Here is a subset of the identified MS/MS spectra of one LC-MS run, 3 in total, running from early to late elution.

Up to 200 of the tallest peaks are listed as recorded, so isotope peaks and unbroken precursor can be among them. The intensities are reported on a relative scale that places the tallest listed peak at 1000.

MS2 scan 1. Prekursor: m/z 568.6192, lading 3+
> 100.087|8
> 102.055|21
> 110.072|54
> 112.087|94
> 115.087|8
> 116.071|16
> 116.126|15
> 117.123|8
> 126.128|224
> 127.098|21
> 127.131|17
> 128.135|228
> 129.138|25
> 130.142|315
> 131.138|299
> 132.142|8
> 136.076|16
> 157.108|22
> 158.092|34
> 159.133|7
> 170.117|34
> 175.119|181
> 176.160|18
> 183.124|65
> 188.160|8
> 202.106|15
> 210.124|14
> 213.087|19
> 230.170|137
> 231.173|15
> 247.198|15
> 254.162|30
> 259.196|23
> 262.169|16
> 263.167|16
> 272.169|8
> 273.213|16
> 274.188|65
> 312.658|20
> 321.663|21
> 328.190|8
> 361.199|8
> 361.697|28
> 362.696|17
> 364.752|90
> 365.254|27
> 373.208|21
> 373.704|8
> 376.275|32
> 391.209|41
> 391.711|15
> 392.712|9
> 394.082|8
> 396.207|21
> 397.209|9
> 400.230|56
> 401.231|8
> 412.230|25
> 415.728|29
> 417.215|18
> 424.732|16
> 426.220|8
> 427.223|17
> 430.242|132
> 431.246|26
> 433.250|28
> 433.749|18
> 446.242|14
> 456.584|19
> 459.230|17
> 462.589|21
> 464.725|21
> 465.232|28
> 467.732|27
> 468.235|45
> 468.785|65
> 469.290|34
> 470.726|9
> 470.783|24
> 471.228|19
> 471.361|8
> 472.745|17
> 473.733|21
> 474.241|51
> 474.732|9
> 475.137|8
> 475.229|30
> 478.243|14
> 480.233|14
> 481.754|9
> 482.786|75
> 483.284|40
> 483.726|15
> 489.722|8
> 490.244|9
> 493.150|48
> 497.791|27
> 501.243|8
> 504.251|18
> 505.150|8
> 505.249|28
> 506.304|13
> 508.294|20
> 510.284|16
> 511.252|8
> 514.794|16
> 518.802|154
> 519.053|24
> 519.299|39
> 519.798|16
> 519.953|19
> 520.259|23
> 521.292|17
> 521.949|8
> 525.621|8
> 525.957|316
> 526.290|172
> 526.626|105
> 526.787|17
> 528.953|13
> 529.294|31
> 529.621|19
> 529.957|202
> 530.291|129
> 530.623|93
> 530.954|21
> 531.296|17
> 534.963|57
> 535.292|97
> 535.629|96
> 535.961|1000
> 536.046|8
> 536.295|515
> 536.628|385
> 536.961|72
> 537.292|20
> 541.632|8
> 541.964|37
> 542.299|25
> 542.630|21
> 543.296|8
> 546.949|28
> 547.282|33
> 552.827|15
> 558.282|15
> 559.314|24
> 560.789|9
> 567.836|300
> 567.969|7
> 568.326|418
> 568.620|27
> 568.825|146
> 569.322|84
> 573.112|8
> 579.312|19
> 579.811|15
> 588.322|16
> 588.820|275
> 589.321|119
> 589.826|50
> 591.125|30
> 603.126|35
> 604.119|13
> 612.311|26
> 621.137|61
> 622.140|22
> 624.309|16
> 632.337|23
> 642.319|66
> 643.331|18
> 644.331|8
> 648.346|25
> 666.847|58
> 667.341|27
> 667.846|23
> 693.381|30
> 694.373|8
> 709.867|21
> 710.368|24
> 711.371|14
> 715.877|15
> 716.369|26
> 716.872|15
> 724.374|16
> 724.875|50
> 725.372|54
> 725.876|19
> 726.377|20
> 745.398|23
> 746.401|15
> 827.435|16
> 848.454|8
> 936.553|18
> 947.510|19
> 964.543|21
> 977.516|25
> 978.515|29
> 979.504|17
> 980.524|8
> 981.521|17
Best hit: [TMT6plex]-HRPSTGVPDSS[Phospho]VR
Estimated confidence: good, 90%
Also possible: [TMT6plex]-HRPSTGVPDS[Phospho]SVR (speculative, 5%)
Monoisotopic mass: 1702.8355 Da; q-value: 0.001
Peak labels, taking the likeliest candidate: 175.12 (y1+), 274.19 (y2+), 262.17 (b2++), 433.25 (b6++), 482.79 (b7++), 588.82 (b9++), 632.34 (b10++), 157.11 (y1-H2O+), 158.09 (y1-NH3+), 430.24 (y4-H3PO4+), 642.32 (y6-H3PO4+), 321.66 (y6-H3PO4++), 506.30 (b2-NH3+), 848.45 (b6-NH3+), 424.73 (b6-NH3++), 666.85 (b11-H3PO4++), 535.96 (precursor-H3PO4+++), 568.62 (precursor+++), 213.09 (PD internal), 254.16 (RP internal), 110.07 (Imm-H), 112.09 (Imm-R-NH3), 230.17 (whole tag), 126.13 (reporter ion), 127.13 (reporter ion), 128.14 (reporter ion), 129.14 (reporter ion), 130.14 (reporter ion), 131.14 (reporter ion), 132.14 (reporter ion 13C), 231.17 (whole tag 13C), 431.25 (y4-H3PO4+ 13C), 433.75 (b6++ 13C), 483.28 (b7++ 13C), 536.30 (precursor-H3PO4+++ 13C), 536.63 (precursor-H3PO4+++ 13C2), 536.96 (precursor-H3PO4+++ 13C3), 589.32 (b9++ 13C), 589.83 (b9++ 13C2)

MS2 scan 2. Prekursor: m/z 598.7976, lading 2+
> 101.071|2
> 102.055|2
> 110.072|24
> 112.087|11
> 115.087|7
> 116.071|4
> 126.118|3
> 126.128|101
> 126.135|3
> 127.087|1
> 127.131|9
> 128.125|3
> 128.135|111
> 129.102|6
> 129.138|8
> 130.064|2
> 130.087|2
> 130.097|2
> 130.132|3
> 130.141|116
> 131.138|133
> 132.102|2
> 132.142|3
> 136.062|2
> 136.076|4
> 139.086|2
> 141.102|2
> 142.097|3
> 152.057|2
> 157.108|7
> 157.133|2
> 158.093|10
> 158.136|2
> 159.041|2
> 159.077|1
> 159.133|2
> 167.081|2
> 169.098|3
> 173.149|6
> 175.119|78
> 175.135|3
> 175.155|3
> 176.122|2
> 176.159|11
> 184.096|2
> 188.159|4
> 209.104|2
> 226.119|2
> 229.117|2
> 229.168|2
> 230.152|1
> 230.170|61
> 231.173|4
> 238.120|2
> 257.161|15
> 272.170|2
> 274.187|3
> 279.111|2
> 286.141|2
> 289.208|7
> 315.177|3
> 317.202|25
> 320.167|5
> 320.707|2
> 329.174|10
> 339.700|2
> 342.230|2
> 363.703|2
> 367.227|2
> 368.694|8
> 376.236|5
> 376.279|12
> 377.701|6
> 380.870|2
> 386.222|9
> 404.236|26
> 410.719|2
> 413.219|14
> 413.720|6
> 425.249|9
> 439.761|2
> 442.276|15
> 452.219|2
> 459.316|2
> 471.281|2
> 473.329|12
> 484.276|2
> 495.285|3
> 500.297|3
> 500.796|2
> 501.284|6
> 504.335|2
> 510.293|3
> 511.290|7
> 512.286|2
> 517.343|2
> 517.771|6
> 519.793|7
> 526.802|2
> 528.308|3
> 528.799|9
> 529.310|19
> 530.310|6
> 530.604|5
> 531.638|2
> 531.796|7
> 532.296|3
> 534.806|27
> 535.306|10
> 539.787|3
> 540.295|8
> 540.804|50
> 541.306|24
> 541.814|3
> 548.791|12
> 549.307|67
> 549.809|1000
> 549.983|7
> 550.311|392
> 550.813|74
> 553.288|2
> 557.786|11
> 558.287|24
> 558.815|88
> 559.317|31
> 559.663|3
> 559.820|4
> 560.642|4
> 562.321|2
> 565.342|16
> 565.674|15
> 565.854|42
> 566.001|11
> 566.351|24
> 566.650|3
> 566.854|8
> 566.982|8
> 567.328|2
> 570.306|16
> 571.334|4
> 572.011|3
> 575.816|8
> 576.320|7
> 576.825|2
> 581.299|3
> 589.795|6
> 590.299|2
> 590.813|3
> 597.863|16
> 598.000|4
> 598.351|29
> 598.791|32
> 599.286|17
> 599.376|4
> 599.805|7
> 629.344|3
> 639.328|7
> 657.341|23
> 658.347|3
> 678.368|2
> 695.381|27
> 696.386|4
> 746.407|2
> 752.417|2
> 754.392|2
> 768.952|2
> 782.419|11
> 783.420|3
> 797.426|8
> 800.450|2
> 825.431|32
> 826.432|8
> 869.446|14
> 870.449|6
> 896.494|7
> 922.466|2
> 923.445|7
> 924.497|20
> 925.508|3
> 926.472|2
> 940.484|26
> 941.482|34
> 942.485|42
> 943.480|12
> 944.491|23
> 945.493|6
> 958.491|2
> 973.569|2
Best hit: [TMT6plex]-SSPS[Phospho]SPAVR
Estimated confidence: good, 85%
Also possible: [TMT6plex]-SSPSS[Phospho]PAVR (speculative, 5%); [TMT6plex]-SS[Phospho]PSSPAVR (speculative, 5%)
Monoisotopic mass: 1195.5801 Da; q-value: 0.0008
Peak labels, taking the likeliest candidate: 175.12 (y1+), 274.19 (y2+), 442.28 (y4+), 529.31 (y5+), 317.20 (b1+), 404.24 (b2+), 501.28 (b3+), 157.11 (y1-H2O+), 158.09 (y1-NH3+), 257.16 (y2-NH3+), 425.25 (y4-NH3+), 512.29 (y5-NH3+), 695.38 (y7-H3PO4+), 782.42 (y8-H3PO4+), 386.22 (b2-H2O+), 570.31 (b4-H3PO4+), 657.34 (b5-H3PO4+), 754.39 (b6-H3PO4+), 825.43 (b7-H3PO4+), 924.50 (b8-H3PO4+), 289.21 (a1+), 376.24 (a2+), 549.81 (precursor-H3PO4++), 589.80 (precursor-H2O++), 141.10 (PA-CO internal), 169.10 (PA internal), 112.09 (Imm-R-NH3), 230.17 (whole tag), 126.12 (reporter ion), 126.13 (reporter ion), 126.14 (reporter ion), 127.13 (reporter ion), 128.13 (reporter ion), 128.14 (reporter ion), 129.14 (reporter ion), 130.13 (reporter ion), 130.14 (reporter ion), 131.14 (reporter ion), 132.14 (reporter ion 13C), 176.12 (y1+ 13C), 231.17 (whole tag 13C), 530.31 (y5+ 13C), 550.31 (precursor-H3PO4++ 13C), 550.81 (precursor-H3PO4++ 13C2), 590.30 (precursor-H2O++ 13C), 658.35 (b5-H3PO4+ 13C), 696.39 (y7-H3PO4+ 13C), 783.42 (y8-H3PO4+ 13C), 826.43 (b7-H3PO4+ 13C), 925.51 (b8-H3PO4+ 13C)

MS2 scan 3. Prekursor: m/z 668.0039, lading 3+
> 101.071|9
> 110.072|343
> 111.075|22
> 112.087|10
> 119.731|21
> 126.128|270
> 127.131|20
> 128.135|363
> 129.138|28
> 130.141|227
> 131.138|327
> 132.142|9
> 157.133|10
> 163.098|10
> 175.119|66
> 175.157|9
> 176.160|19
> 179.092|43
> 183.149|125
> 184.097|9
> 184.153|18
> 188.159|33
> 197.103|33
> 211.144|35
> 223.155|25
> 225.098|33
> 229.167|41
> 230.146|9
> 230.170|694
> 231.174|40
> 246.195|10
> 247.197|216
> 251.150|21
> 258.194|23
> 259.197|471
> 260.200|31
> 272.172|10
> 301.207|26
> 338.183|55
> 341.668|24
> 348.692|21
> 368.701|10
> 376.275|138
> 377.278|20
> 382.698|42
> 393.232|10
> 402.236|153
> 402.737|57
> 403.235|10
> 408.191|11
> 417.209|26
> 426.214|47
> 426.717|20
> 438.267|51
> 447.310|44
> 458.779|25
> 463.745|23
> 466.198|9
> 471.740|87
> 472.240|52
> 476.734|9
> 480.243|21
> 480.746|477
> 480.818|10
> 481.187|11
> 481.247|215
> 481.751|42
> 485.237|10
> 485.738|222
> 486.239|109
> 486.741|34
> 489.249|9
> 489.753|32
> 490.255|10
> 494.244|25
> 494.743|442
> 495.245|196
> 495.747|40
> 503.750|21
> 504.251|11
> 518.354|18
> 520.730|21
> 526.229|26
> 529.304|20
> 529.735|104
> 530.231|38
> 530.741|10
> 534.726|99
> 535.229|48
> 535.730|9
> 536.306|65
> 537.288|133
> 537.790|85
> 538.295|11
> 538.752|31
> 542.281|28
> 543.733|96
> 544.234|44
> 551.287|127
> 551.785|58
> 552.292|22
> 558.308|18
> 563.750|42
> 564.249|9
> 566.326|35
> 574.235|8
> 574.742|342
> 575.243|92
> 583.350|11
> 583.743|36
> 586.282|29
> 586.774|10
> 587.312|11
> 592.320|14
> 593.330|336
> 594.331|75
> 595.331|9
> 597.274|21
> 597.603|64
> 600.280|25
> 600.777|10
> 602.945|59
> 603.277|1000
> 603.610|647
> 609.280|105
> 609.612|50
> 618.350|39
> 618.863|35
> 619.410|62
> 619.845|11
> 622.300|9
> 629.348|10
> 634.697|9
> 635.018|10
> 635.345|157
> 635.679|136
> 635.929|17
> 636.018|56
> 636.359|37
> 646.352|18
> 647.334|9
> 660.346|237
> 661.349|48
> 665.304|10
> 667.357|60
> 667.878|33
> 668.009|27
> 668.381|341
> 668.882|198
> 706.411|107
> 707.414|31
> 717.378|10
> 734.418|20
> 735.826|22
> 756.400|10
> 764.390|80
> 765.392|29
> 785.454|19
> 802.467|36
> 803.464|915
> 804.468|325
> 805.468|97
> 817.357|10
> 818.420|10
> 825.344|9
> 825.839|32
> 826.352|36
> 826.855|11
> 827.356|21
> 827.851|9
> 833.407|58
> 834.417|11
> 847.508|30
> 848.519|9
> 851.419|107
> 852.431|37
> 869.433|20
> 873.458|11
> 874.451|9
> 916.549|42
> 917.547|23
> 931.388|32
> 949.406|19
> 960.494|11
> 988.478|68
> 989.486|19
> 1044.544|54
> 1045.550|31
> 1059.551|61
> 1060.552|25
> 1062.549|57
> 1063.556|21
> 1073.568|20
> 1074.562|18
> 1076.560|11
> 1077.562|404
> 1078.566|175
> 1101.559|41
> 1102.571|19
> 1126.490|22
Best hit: [TMT6plex]-AHQS[Phospho]ESHLPIGC[Carbamidomethyl]K[TMT6plex]
Estimated confidence: firm, 98%
Monoisotopic mass: 2000.9909 Da; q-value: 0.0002
Peak labels: 376.28 (y1+), 536.31 (y2+), 593.33 (y3+), 706.41 (y4+), 803.46 (y5+), 402.24 (y5++), 916.55 (y6+), 458.78 (y6++), 635.35 (y9++), 301.21 (b1+), 438.27 (b2+), 566.33 (b3+), 949.41 (b6+), 543.73 (b7++), 600.28 (b8++), 764.39 (b5-H3PO4+), 382.70 (b5-H3PO4++), 931.39 (b6-H2O+), 426.21 (b6-H3PO4++), 466.20 (b6-H2O++), 988.48 (b7-H3PO4+), 494.74 (b7-H3PO4++), 534.73 (b7-H2O++), 1101.56 (b8-H3PO4+), 551.29 (b8-H3PO4++), 668.01 (precursor+++), 338.18 (SHL internal), 101.07 (Imm-Q), 110.07 (Imm-H), 230.17 (whole tag), 126.13 (reporter ion), 127.13 (reporter ion), 128.14 (reporter ion), 129.14 (reporter ion), 130.14 (reporter ion), 131.14 (reporter ion), 111.08 (Imm-H 13C), 132.14 (reporter ion 13C), 231.17 (whole tag 13C), 377.28 (y1+ 13C), 402.74 (y5++ 13C), 403.24 (y5++ 13C2), 426.72 (b6-H3PO4++ 13C), 495.25 (b7-H3PO4++ 13C), 495.75 (b7-H3PO4++ 13C2), 535.23 (b7-H2O++ 13C), 535.73 (b7-H2O++ 13C2), 544.23 (b7++ 13C), 551.79 (b8-H3PO4++ 13C), 594.33 (y3+ 13C), 595.33 (y3+ 13C2), 600.78 (b8++ 13C), 707.41 (y4+ 13C), 765.39 (b5-H3PO4+ 13C), 804.47 (y5+ 13C), 805.47 (y5+ 13C2), 917.55 (y6+ 13C), 989.49 (b7-H3PO4+ 13C), 1102.57 (b8-H3PO4+ 13C)

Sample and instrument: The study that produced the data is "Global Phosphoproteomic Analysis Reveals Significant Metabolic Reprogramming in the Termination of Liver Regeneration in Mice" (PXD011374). This one is from Mus musculus. Sample details: material: liver; extract: phosphopeptides (IMAC enrichment). Proteolysis was carried out with trypsin. Instrument: Q Exactive Plus; fragmentation: HCD.